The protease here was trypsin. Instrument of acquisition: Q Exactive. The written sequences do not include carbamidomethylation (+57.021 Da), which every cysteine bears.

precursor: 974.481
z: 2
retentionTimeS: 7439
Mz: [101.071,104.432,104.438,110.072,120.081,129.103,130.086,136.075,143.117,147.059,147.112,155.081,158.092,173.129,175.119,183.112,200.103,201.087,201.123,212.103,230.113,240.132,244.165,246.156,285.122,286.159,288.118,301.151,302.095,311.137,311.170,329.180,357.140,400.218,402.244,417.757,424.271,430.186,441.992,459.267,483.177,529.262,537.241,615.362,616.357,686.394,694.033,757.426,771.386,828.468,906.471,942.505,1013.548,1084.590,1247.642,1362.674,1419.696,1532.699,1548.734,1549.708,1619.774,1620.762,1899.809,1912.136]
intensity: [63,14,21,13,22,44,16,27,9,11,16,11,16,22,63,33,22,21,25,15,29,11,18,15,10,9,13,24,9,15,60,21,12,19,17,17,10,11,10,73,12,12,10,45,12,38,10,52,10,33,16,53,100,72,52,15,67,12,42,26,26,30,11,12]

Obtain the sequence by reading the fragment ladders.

Precursor (2+) at m/z 974.481: neutral mass 1946.947 Da.

y fragments, read from the C-terminus, starting with one water and one proton (19.018):
y1 175.119: +156.101 = R
y2 246.156: +71.037 = A
y ion 402.244: +156.088 = a gap that may be R, or G + V (this step gives no order)
y ion 459.267: +57.023 = G
y ion 615.362: +156.095 = a gap that may be R, or G + V (this step gives no order)
y ion 686.394: +71.032 = A
y ion 757.426: +71.032 = A
y ion 828.468: +71.042 = A
y ion 942.505: +114.037 = N
y ion 1013.548: +71.043 = A
y ion 1084.590: +71.042 = A
y ion 1247.642: +163.052 = Y
y ion 1362.674: +115.032 = D
y ion 1419.696: +57.022 = G
y ion 1548.734: +129.038 = E
y ion 1619.774: +71.040 = A
From the last y ion up to MH+: 328.18 = an unread stretch

b series | from N-terminus | start H+ (1.007):
b2 201.123: +200.116 = a gap that may be L/I + S, or T + V (this step gives no order)
b3 329.180: +128.057 = Q
b4 400.218: +71.038 = A
b5 529.262: +129.044 = E

So far the sequence reads {200.116}QAEGDYAANAAA{156.095}G{156.088}AR, with masses in place of the unread parts.

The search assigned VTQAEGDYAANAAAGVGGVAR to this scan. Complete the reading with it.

The gap of 200.116 is VT, calculated 200.116.
The gap of 156.095 is GV, calculated 156.090.
The gap of 156.088 is GV, calculated 156.090.
Total: 1946.945 Da calculated, 1946.947 Da from the precursor.

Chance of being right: 99%
Explained peaks: {"imm Q": 101.071, "imm Y": 136.075, "y1-NH3": 158.092, "a2": 173.129, "y1": 175.119, "b2-H2O": 183.112, "internal QA": 200.103, "internal AE": 201.087, "b2": 201.123, "internal TQ-H2O": 212.103, "internal TQ": 230.113, "y2": 246.156, "internal TQA": 301.151, "b3-H2O": 311.170, "b3": 329.180, "b4": 400.218, "y4": 402.244, "y5": 459.267, "b5": 529.262, "y7": 615.362, "y8": 686.394, "y9": 757.426, "y10": 828.468, "y11": 942.505, "y12": 1013.548, "y13": 1084.590, "y14": 1247.642, "y15": 1362.674, "y16": 1419.696, "y17": 1548.734, "y18": 1619.774}